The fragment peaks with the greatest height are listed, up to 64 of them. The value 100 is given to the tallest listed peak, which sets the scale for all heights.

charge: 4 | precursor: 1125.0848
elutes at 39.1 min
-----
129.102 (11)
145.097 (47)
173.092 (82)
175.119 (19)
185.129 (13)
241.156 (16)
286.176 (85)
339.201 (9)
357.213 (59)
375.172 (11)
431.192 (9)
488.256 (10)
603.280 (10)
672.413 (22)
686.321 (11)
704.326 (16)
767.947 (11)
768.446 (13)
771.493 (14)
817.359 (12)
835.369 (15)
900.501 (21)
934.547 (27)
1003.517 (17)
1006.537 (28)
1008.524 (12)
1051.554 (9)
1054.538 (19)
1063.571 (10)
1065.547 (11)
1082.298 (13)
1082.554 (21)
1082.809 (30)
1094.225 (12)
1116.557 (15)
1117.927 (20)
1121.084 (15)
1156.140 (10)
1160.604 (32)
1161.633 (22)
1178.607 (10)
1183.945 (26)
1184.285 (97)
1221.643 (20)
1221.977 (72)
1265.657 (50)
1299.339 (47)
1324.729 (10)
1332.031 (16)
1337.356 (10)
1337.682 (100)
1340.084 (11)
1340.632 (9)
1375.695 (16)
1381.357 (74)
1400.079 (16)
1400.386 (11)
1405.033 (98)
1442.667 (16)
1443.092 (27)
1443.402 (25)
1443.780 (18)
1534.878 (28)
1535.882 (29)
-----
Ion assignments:
mz,ion
175.119,y1 +R
672.413,y6
771.493,y7 +V
934.547,y8 +Y
1324.729,y11 +YNI
1534.878,y13 +PL
767.947,y13^2
900.501,y15^2 +HQ
1006.537,y17^2 +PD
1183.945,y31^3
1221.643,y32^3 +I
173.092,b2 +TA
286.176,b3 +I
357.213,b4 +A
488.256,b5 +M
603.280,b6 +D
704.326,b7 +T
835.369,b8 +M
1337.356,b36^3
339.201,b4-18
686.321,b7-18
817.359,b8-18
145.097,a2
768.446,y13^2 isotope
1184.285,y31^3 isotope
1221.977,y32^3 isotope
1535.882,y13 isotope
Call: TAIAMDTMIAQAEQNRLAEEGKLPDHQPLYNIYVAIGQKR
Conf.: 90%
Molecular formula: C196H318N56O61S2; Theoretical neutral mass: 4496.2944 Da; Backbone bonds with an ion: 17 of 39; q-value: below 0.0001; Order not shown by the fragments: T1-A2, A10-L23, P24-D25, H26-Q27, P28-L29, Y30-I32, A35-I36, G37-K39

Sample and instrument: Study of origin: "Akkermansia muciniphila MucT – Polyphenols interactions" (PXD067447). The sample under study is from Akkermansia muciniphila ATCC BAA-835. Conditions of this sample: strain: MucT (ATCC BAA-835); material: cells; medium: basal medium; treatment: vehicle control; time: 21 h. The proteins underwent trypsin digestion. The measurements used Orbitrap Exploris 480 as the mass spectrometer and HCD for fragmentation.